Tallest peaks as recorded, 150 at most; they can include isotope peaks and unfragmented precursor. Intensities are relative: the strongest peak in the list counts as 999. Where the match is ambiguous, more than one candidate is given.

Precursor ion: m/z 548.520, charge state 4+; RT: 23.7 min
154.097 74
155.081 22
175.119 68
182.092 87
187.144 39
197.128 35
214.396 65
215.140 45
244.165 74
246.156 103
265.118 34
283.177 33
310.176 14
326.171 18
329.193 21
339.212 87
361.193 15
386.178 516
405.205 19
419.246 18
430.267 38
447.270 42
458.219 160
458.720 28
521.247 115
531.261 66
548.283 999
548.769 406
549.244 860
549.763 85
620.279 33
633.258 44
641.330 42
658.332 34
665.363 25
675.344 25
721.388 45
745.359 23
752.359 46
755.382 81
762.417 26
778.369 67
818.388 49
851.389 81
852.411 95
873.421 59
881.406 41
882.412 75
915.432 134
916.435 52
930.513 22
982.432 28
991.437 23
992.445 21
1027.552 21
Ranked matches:
- RLWDSSQKEAGGSGGNNGSRK [fairly confident]
Mods: none; Monoisotopic mass: 2190.0526 Da; Intensity explained: 12%; Protein match: Nucleus accumbens-associated protein 1 (Nacc1, Q7TSZ8); Residues: 183-203; Species: Mus musculus
Peak labels: y4 = 447.270 | y6 = 675.344 | y12++ = 531.261 | b5 = 658.332 | b6 = 745.359 | b7 = 873.421 | y10-H2O = 915.432 | y10-H2O++ = 458.219 | y10-H2O++ iso1 = 458.720 | y10-H2O iso1 = 916.435

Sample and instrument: Sample origin: Mus musculus. The peptides result from digestion with trypsin. Instrument = Q Exactive HF-X; fragmentation = HCD.